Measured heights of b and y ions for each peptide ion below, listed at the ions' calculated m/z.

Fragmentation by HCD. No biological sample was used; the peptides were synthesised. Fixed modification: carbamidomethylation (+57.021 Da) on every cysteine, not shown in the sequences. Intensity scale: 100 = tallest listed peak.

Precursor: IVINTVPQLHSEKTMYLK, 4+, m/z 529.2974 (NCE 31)
147.113	6	y1
213.160	26	b2
260.197	5	y2
326.244	2	b3
423.260	4	y3
440.287	2	b4
492.262	16	y12^3+
541.334	9	b5
554.301	2	y4
568.792	3	y9^2+
625.334	6	y10^2+
655.348	4	y5
689.363	4	y11^2+
737.890	100	y12^2+
783.443	4	y6
787.424	8	y13^2+
837.948	4	y14^2+
894.969	10	y15^2+
912.486	2	y7
999.518	6	y8
1136.577	6	y9
1249.661	4	y10
1474.772	2	y12

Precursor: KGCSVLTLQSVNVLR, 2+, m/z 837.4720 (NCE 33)
175.119	81	y1
186.124	15	b2
288.203	15	y2
346.154	19	b3
387.271	8	y3
433.186	12	b4
501.314	23	y4
532.255	25	b5
600.383	7	y5
645.339	30	b6
687.415	44	y6
693.874	14	b13^2+
746.387	10	b7
815.473	72	y7
859.471	13	b8
928.557	58	y8
1029.605	100	y9
1142.689	90	y10
1241.758	18	y11
1328.790	18	y12
1386.741	10	b13
1545.842	12	y14

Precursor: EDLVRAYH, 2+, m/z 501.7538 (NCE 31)
156.077	100	y1
245.077	17	b2
319.140	8	y2
358.161	9	b3
379.719	38	y6^2+
390.177	8	y3
437.233	22	y7^2+
546.278	19	y4
645.347	23	y5
684.367	16	b6
758.431	17	y6
847.431	51	b7
873.458	12	y7

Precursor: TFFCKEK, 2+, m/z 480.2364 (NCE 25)
147.113	5	y1
249.123	32	b2
276.155	2	y2
356.178	11	y5^2+
396.192	2	b3
404.250	4	y3
429.713	20	y6^2+
564.281	15	y4
711.349	100	y5
813.360	5	b6
858.418	6	y6

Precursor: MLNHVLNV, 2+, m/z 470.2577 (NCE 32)
118.086	39	y1
232.129	31	y2
245.132	10	b2
298.155	4	b5^2+
345.213	4	y3
359.175	5	b3
411.718	3	b7^2+
496.234	66	b4
581.341	4	y5
595.302	100	b5
695.383	7	y6
708.386	49	b6
808.468	6	y7
822.429	21	b7

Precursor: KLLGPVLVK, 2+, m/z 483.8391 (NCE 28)
147.113	20	y1
242.186	11	b2
246.181	11	y2
355.270	7	b3
359.265	7	y3
412.292	2	b4
555.386	7	y5
608.413	9	b6
612.408	36	y6
721.497	21	b7
725.492	100	y7
820.565	16	b8
838.576	57	y8